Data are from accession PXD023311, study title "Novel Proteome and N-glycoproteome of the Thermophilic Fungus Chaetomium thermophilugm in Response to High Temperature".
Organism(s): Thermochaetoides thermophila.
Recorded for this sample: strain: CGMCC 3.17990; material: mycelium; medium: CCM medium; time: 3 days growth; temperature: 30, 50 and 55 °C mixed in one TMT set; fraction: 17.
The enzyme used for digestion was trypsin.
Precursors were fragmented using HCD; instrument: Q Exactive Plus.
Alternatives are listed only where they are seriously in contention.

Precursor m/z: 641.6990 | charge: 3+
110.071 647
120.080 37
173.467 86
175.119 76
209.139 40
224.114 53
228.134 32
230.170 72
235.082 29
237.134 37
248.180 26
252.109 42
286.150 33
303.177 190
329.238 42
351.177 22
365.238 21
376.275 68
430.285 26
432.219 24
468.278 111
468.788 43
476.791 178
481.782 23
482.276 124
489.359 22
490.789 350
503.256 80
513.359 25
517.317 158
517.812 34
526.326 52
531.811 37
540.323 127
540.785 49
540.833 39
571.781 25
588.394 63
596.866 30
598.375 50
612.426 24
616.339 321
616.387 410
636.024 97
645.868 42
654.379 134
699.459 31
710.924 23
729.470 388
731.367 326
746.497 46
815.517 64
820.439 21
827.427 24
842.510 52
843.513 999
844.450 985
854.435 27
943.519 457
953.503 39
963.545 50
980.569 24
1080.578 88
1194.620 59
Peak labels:
175.119: y1 +R
303.177: y2 +Q
432.219: y3 +E
503.256: y4 +A
616.339: y5 +L
731.367: y6 +D
844.450: y7 +L
943.519: y8 +V
1080.578: y9 +H
1194.620: y10 +N
329.238: b1 +(+229.16)-V
430.285: b2 +T
517.317: b3 +S
616.387: b4 +V
729.470: b5 +I
843.513: b6 +N
980.569: b7 +H
490.789: b7 2+
540.323: b8 2+ +V
596.866: b9 2+ +L
654.379: b10 2+ +D
710.924: b11 2+ +L
286.150: y2-NH3
827.427: y7-NH3
598.375: b4-H2O
963.545: b7-NH3
481.782: b7-H2O 2+
482.276: b7-NH3 2+
531.811: b8-NH3 2+
645.868: b10-NH3 2+
588.394: a4
815.517: a6
636.024: p-NH3 3+
209.139: internal HV-CO
224.114: internal NH-CO
228.134: internal IN
237.134: internal HV
252.109: internal NH
351.177: internal NHV
110.071: imm H
230.170: intact tag
Rank 1: (+229.16)-VTSVINHVLDLAEQR [very strong, 99%]
PTMs: a TMT 6/10/11-plex tag on the N-terminus
Theoretical neutral mass: 1922.0788 Da
Error: -1.9 ppm
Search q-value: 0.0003